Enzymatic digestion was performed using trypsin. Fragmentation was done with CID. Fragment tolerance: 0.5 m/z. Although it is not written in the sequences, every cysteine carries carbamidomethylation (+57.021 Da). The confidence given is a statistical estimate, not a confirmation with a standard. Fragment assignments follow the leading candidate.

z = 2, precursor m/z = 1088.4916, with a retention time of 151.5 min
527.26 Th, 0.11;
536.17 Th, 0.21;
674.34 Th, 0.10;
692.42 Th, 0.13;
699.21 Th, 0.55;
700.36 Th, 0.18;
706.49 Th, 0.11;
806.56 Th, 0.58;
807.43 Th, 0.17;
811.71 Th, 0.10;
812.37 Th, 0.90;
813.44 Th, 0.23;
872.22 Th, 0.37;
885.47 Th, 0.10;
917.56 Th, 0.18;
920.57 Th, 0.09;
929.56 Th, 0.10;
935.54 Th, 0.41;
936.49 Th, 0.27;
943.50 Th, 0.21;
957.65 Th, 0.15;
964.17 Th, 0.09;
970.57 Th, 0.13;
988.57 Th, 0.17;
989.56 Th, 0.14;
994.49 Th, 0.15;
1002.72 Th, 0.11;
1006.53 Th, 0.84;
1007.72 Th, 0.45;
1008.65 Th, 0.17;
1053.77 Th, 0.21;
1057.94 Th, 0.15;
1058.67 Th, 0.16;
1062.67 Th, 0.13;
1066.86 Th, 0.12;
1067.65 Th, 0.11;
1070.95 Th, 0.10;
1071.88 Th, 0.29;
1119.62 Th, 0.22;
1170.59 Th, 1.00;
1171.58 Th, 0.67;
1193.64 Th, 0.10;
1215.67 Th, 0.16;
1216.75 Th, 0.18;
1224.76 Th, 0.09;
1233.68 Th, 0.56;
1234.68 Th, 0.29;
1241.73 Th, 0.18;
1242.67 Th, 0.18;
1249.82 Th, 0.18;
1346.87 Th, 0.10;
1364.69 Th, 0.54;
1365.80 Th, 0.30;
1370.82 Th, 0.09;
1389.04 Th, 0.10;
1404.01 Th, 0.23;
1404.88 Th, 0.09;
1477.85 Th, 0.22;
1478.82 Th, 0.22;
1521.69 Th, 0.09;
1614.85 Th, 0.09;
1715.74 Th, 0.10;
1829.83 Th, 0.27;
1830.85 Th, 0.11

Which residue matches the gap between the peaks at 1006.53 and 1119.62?
With a residue mass of 113.08, leucine or isoleucine (L/I) matches the gap of 113.09.

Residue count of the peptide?
Its length is 18 residues.

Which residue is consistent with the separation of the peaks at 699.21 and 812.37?
The peaks are 113.16 apart, matching leucine or isoleucine (L/I) with residue mass 113.08.

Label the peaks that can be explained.
692.42 (y6) | 806.56 (y7 +N) | 935.54 (y8 +E) | 1006.53 (y9 +A) | 1119.62 (y10 +L) | 1233.68 (y11 +N) | 1364.69 (y12 +M) | 1477.85 (y13 +I) | 885.47 (y15++ +EY) | 1002.72 (y17++ +AY) | 536.17 (b4) | 699.21 (b5 +Y) | 812.37 (b6 +I) | 943.50 (b7 +M) | 1170.59 (b9 +NL) | 1241.73 (b10 +A) | 1829.83 (b15) | 917.56 (y8-H2O) | 988.57 (y9-H2O) | 1215.67 (y11-H2O) | 700.36 (b5 iso1) | 807.43 (y7 iso1) | 813.44 (b6 iso1) | 936.49 (y8 iso1) | 1007.72 (y9 iso1) | 1171.58 (b9 iso1) | 1234.68 (y11 iso1) | 1365.80 (y12 iso1) | 1478.82 (y13 iso1) | 1830.85 (b15 iso1)

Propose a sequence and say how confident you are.
(+43.01)-EAYEYIMNLAENETDLSK
ID confidence: fairly confident
Alternatives: none in contention

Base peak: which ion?
Ion b9 is the peak at m/z 1170.59: the first 9 residues (EAYEYIMNL), charge 1+.

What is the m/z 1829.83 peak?
The peak at m/z 1829.83 belongs to b15, i.e. the first 15 residues (EAYEYIMNLAENETD), charge 1+.